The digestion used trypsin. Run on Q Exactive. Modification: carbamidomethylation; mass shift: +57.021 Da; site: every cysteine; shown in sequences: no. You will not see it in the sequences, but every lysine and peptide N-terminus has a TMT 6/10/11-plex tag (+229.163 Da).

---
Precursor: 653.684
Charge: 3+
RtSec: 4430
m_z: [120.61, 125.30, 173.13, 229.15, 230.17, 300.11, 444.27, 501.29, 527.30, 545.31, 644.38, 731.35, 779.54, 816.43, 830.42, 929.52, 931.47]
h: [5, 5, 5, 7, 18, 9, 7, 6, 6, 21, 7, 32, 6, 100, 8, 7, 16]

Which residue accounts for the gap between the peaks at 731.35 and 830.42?
Gap of 99.07 observed, consistent with residue mass 99.07 for valine (V).

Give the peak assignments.
816.43 -> b6, 731.35 -> y6, 545.31 -> b3, 230.17 -> tag ion, 931.47 -> y8, 830.42 -> y7, 229.15 -> y2, 929.52 -> b7, 644.38 -> b4, 444.27 -> b2, 527.30 -> b3-H2O

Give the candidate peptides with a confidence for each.
  DVTVGDIVTVGECRPL	near certain, 99%

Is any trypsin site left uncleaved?
It has none.

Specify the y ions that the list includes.
y2, y6, y7 and y8.

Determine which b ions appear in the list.
b2, b3, b4, b6 and b7.